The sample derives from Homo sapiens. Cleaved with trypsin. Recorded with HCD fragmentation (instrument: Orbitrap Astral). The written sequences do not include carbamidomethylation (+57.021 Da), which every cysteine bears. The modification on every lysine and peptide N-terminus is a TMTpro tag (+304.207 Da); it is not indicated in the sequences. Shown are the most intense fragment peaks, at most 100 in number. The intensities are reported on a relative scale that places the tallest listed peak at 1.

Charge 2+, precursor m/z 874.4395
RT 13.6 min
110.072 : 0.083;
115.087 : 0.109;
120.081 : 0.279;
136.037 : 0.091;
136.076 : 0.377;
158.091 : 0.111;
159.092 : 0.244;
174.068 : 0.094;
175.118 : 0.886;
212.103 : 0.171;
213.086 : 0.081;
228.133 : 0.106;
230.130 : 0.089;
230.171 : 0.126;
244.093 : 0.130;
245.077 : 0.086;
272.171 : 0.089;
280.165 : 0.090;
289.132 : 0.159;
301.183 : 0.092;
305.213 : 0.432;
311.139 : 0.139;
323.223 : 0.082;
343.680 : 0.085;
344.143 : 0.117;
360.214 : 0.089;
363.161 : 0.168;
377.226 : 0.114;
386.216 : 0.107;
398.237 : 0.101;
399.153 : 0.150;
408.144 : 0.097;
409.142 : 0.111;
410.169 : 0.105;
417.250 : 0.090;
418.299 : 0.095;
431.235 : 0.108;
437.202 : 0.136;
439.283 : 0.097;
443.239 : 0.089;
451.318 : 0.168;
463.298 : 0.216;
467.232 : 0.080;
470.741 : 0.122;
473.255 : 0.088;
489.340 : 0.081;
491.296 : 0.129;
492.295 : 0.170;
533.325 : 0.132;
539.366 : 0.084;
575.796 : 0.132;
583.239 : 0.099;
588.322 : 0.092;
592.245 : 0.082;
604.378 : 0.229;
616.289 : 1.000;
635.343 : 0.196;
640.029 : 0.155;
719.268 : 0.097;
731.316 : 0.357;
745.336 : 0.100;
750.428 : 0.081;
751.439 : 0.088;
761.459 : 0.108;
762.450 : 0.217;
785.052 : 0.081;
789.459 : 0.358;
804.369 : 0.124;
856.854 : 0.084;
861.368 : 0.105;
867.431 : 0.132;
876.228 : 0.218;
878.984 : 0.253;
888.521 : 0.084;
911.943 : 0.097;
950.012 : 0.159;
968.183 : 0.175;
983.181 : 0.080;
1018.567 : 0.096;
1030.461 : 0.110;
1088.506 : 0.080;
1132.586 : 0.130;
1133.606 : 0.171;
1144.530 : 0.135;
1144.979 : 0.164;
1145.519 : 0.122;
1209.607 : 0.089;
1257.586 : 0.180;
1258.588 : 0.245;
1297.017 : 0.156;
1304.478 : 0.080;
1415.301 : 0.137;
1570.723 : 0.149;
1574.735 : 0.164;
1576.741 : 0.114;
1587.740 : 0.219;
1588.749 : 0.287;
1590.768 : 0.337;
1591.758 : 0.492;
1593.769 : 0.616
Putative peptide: WLGGAVEDYFMR, 99%
Mods: only the fixed ones
Formula: C75[13C]7H119N17[15N]2O21S
Calculated mass: 1746.8724 Da
Precursor error: -4.6 ppm
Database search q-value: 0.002
Protein: Pre-rRNA-processing protein TSR2 homolog (TSR2, Q969E8)
Position in protein: 45-56
Stretches of unproven order: Y9-M11
Fragment annotation: y4 (616.289), y1 (175.118), cleaved tag (305.213), Y immonium (136.076), b5 (789.459), y5 (731.316), F immonium (120.081), y11 13C (1258.588), W immonium (159.092), b2 (604.378), a1 (463.298), y11 (1257.586), y2-NH3 (289.132), b8 (1132.586), b1 (491.296), int(VED) (344.143), y1-NH3 (158.091), y8 (1030.461), a5 (761.459), int(LGG) (228.133), b6 (888.521)